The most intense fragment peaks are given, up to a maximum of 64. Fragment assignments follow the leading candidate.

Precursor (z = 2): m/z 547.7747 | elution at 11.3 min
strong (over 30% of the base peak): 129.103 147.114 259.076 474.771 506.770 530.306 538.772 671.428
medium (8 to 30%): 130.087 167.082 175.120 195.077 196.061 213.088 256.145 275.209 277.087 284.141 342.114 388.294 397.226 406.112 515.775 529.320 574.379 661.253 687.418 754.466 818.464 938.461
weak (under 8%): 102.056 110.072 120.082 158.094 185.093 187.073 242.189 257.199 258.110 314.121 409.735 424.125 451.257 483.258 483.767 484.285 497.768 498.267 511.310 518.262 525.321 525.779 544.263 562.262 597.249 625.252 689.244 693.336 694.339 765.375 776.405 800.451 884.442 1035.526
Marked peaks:
  102.06 a1
  129.10 y1-H2O
  130.09 y1-NH3
  147.11 y1
  213.09 b2-CH4SO
  257.20 y2-H2O
  259.08 b2-H2O
  275.21 y2
  277.09 b2
  388.29 y3
  397.23 internal-PWL
  406.11 b3-H2O
  409.74 y6²⁺
  424.13 b3
  451.26 y7-CH4SO²⁺
  483.26 y7²⁺
  515.78 parent-CH4SO²⁺
  525.32 internal-PWLK
  538.77 parent-H2O²⁺
  544.26 internal-M(ox)PWL
  574.38 y4
  671.43 y5
  689.24 b5-H2O
  754.47 y6-CH4SO
  818.46 y6
  884.44 b7-CH4SO
Top candidate: EM(ox)M(ox)PWLKK (99%)
PTMs: oxidation on M2 and oxidation on M3
Elemental formula: C49H79N11O13S2
Theoretical neutral mass: 1093.5300 Da
Precursor error: +4.4 ppm
Source protein: Ketol-acid reductoisomerase (NADP(+)) (ilvC, A0A8S0XBV1)
Location: 323-330
Stretches of unproven order: none

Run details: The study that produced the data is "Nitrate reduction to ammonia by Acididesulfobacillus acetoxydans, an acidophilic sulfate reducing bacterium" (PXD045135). The specimen is from Acididesulfobacillus acetoxydans. Protease: trypsin. The instrument was Orbitrap Exploris 480, and the fragmentation method was HCD.